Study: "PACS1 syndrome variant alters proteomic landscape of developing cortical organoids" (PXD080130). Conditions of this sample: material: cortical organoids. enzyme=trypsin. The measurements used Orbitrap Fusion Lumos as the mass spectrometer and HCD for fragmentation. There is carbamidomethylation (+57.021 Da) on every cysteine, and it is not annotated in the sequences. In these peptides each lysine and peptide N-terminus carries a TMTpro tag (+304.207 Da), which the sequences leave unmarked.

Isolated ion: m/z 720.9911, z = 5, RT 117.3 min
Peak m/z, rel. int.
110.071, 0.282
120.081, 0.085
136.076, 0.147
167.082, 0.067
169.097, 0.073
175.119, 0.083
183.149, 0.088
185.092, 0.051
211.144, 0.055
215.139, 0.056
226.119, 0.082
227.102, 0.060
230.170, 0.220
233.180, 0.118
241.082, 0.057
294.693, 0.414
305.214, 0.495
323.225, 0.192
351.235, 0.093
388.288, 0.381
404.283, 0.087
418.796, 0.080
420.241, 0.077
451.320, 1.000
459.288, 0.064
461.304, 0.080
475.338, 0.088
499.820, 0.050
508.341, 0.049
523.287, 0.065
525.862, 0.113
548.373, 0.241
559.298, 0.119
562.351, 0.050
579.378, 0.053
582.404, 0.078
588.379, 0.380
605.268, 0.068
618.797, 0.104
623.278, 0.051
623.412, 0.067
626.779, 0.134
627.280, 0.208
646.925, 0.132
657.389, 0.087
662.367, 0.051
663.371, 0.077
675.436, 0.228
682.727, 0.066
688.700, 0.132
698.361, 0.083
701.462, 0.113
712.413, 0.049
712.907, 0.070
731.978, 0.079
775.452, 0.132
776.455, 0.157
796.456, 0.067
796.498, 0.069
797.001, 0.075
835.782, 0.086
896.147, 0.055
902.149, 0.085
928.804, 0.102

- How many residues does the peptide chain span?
  Number of residues: 23.

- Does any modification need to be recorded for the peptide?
  Yes. On the peptide: phosphorylation on S17.

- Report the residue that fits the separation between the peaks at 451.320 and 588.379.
  The gap equals 137.059 and corresponds to histidine (H), which has a residue mass of 137.059.

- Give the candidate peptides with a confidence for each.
  VKLTLEGLEEDDDDRVS(+79.97)PTVLHK
Confidence: 90%
Other contenders: VKLTLEGLEEDDDDRVSPT(+79.97)VLHK (5%)

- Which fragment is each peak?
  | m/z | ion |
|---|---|
| 451.320 | y1 |
| 588.379 | y2 |
| 294.693 | y2²⁺ |
| 701.462 | y3 |
| 351.235 | y3²⁺ |
| 499.820 | y6²⁺ |
| 404.283 | b1 |
| 418.796 | b2²⁺ |
| 475.338 | b3²⁺ |
| 525.862 | b4²⁺ |
| 582.404 | b5²⁺ |
| 646.925 | b6²⁺ |
| 675.436 | b7²⁺ |
| 731.978 | b8²⁺ |
| 796.498 | b9²⁺ |
| 110.071 | imm(H) |
| 305.214 | cleaved tag |
| 797.001 | b9²⁺+i |

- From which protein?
  Glycerophosphocholine phosphodiesterase GPCPD1 (GPCPD1, Q9NPB8), residues 159 to 181.